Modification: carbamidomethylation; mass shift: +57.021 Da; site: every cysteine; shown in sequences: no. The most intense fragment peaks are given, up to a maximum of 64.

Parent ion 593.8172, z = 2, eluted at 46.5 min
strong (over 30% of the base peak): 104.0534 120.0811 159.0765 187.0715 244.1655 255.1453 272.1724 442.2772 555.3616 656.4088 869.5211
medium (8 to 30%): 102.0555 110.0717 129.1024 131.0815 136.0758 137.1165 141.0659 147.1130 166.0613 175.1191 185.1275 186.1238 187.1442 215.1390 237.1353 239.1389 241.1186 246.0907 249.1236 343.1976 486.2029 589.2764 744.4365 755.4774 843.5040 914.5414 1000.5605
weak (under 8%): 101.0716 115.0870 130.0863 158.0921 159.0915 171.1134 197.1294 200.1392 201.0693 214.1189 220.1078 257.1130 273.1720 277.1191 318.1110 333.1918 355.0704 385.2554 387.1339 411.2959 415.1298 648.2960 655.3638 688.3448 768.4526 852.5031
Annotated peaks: 102.0555 -> imm E | 104.0534 -> imm M | 158.0921 -> y1-NH3 | 159.0765 -> a2 | 171.1134 -> internal LG | 175.1191 -> y1 | 186.1238 -> internal NV-CO | 187.0715 -> b2 | 187.1442 -> internal TL-CO | 197.1294 -> internal TL-H2O | 214.1189 -> internal NV | 215.1390 -> internal TL | 246.0907 -> internal MN | 255.1453 -> y2-NH3 | 272.1724 -> y2 | 318.1110 -> b3 | 385.2554 -> y3 | 415.1298 -> b4-NH3 | 442.2772 -> y4 | 555.3616 -> y5 | 656.4088 -> y6 | 755.4774 -> y7 | 869.5211 -> y8 | 1000.5605 -> y9
Assignment: GEMNVTLGIPR
Assignment confidence: 99%
Protein's organism: Homo sapiens; Observed mass: 1185.620 Da; Order not fixed by the main ion series: G1-E2

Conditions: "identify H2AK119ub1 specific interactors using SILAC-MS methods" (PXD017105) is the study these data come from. Organism of origin: Homo sapiens. Experimental condition: strain: HEK293T; material: nuclear extract pull-down; extract: mononucleosome pull-down, in-gel digest; bait: H2AK119ub1 mononucleosome and unmodified H2A mononucleosome mixed. Enzyme used for proteolysis: trypsin. The instrument was Q Exactive, and the fragmentation method was HCD.